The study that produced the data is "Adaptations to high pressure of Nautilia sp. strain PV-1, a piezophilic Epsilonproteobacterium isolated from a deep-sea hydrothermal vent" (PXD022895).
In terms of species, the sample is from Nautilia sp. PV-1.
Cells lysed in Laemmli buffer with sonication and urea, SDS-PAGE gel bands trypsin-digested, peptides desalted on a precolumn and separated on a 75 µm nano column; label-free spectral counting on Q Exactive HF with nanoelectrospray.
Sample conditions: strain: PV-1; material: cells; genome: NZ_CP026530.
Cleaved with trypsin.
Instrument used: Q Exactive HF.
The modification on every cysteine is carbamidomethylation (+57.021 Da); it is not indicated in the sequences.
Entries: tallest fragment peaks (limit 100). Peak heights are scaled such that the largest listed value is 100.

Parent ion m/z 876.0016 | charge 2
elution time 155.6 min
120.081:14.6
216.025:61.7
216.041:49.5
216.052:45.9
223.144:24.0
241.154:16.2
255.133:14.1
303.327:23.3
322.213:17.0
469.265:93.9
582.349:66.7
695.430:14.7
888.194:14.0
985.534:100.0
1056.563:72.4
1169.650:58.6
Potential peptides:
1. (+26.02)-LTVELIAPIALEEGTR (40%)
Precursor neutral mass: 1749.989 Da
What each peak is: 985.53 y(9); 469.27 b(4); 1056.56 y(10); 582.35 b(5); 1169.65 y(11); 223.14 b(2)-H2O; 322.21 b(3)-H2O; 241.15 b(2); 695.43 b(6)